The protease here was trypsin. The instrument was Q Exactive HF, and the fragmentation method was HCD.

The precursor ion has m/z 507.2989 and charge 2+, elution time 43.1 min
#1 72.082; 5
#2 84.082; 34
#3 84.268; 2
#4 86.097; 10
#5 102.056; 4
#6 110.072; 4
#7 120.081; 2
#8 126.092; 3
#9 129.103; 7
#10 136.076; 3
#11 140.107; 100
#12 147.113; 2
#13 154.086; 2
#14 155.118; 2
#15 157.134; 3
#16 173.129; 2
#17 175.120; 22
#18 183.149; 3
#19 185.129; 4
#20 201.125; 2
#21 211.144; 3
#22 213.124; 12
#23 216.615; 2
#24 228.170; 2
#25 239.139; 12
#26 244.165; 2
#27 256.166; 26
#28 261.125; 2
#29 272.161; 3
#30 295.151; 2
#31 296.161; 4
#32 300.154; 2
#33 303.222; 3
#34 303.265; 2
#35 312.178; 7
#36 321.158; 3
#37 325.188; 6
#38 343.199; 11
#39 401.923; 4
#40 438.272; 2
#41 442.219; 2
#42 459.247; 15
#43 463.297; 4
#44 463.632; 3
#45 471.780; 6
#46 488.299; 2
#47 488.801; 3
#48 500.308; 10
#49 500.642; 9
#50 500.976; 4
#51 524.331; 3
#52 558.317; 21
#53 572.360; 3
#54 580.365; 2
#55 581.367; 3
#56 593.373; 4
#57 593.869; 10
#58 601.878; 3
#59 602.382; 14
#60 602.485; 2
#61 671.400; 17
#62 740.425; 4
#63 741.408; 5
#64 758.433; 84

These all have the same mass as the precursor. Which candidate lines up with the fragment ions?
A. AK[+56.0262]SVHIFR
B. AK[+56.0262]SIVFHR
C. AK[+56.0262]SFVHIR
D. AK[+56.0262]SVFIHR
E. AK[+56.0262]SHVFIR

(B)

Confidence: fairly high
Peaks accounted for:
y6 758.433
b2 256.166
y1 175.120
y4 558.317
y5 671.400
y3 459.247
b2-NH3 239.139
b3 343.199
imm. L/I 86.097
y2 312.178
b3-H2O 325.188
y7++ 471.780
y6-NH3 741.408
imm. V 72.082
y6-H2O 740.425
imm. H 110.072
int K[+56.0262]S 272.161
b4-H2O 438.272
int K[+56.0262]S-CO 244.165
imm. F 120.081
a2 228.170
int SI 201.125
y2-NH3 295.151
int SI-CO 173.129
y3-NH3 442.219